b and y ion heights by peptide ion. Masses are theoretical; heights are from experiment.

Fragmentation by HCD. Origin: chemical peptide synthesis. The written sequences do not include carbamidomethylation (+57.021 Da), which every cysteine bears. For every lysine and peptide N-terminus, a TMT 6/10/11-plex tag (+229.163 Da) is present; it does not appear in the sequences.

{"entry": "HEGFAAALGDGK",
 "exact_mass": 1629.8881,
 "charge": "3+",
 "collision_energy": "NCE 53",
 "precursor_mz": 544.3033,
 "ions": [[184.118, 10, "b1²⁺"], [248.639, 30, "b2²⁺"], [277.150, 100, "b3²⁺"], [350.684, 37, "b4²⁺"], [367.229, 62, "b1"], [376.276, 10, "y1"], [386.203, 17, "b5²⁺"], [433.297, 45, "y2"], [496.272, 26, "b2"], [548.324, 8, "y3"], [553.293, 74, "b3"], [605.346, 19, "y4"], [700.362, 33, "b4"], [718.430, 2, "y5"], [771.399, 14, "b5"], [842.436, 4, "b6"]]}

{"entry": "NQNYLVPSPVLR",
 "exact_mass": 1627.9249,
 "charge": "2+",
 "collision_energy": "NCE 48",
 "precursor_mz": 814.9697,
 "ions": [[175.119, 87, "y1"], [288.203, 11, "y2"], [344.213, 71, "b1"], [387.271, 2, "y3"], [472.272, 46, "b2"], [484.324, 19, "y4"], [571.356, 4, "y5"], [586.315, 100, "b3"], [668.409, 24, "y6"], [749.378, 63, "b4"], [767.477, 6, "y7"], [862.462, 28, "b5"], [880.561, 5, "y8"], [961.530, 8, "b6"], [1043.625, 2, "y9"], [1285.726, 1, "y11"]]}

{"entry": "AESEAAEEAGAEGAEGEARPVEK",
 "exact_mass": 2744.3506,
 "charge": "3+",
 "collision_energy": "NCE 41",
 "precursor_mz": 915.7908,
 "ions": [[301.207, 99, "b1"], [351.223, 12, "y4²⁺"], [376.276, 78, "y1"], [429.274, 8, "y5²⁺"], [430.250, 100, "b2"], [464.793, 51, "y6²⁺"], [505.318, 42, "y2"], [517.282, 43, "b3"], [529.314, 3, "y7²⁺"], [557.825, 29, "y8²⁺"], [604.387, 10, "y3"], [622.346, 3, "y9²⁺"], [646.325, 93, "b4"], [657.864, 3, "y10²⁺"], [686.375, 23, "y11²⁺"], [701.440, 96, "y4"], [717.362, 88, "b5"], [750.896, 3, "y12²⁺"], [788.399, 60, "b6"], [814.926, 8, "y14²⁺"], [850.444, 11, "y15²⁺"], [857.541, 3, "y5"], [914.966, 4, "y16²⁺"], [917.441, 47, "b7"], [928.578, 13, "y6"], [979.487, 3, "y17²⁺"], [1015.005, 4, "y18²⁺"], [1022.966, 2, "b19²⁺"], [1046.484, 26, "b8"], [1050.524, 4, "y19²⁺"], [1114.642, 10, "y8"], [1117.521, 10, "b9"], [1174.542, 11, "b10"], [1243.684, 4, "y9"], [1245.580, 6, "b11"], [1314.721, 2, "y10"], [1371.743, 9, "y11"], [1374.622, 4, "b12"], [1500.786, 2, "y12"], [1628.844, 2, "y14"]]}

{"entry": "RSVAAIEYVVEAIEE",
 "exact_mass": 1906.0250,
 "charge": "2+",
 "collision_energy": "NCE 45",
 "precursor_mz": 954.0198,
 "ions": [[148.060, 3, "y1"], [277.103, 1, "y2"], [386.271, 4, "b1"], [473.303, 2, "b2"], [478.790, 100, "b7²⁺"], [560.322, 56, "b8²⁺"], [572.372, 2, "b3"], [609.856, 15, "b9²⁺"], [643.409, 4, "b4"], [659.390, 2, "b10²⁺"], [714.446, 12, "b5"], [723.911, 1, "b11²⁺"], [827.530, 6, "b6"], [956.573, 36, "b7"], [1119.636, 13, "b8"], [1218.704, 3, "b9"]]}